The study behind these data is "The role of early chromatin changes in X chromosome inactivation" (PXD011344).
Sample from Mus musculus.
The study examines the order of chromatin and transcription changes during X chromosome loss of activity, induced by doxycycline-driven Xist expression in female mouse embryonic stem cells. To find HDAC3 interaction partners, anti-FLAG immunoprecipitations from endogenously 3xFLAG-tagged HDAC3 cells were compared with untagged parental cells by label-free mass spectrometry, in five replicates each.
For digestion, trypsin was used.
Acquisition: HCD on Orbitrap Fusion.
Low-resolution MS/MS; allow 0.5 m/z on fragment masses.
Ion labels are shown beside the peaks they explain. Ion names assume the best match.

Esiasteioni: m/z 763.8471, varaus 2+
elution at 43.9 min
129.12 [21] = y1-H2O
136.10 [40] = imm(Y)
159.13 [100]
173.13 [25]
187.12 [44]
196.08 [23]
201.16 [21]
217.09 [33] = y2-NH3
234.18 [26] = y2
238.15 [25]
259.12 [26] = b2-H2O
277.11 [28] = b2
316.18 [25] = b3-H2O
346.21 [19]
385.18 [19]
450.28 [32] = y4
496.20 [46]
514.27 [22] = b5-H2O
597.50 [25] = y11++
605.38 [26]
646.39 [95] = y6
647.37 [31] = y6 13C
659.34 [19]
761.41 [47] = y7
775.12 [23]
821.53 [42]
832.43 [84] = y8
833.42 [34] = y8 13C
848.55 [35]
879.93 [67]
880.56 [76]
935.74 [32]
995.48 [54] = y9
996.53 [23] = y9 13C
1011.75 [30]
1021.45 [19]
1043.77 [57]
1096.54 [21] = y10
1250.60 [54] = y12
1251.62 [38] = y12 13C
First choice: EM(ox)GPTYADPVCLSK (confidence 0.99)
PTMs: oxidation on M2
Molecular formula: C65H103N15O23S2
Calculated mass: 1525.6793 Da
Bonds covered: 9 of 13
Measured neutral mass: 1525.680 Da
Order taken from the database: E1-M2, P9-V10, C11-L12, S13-K14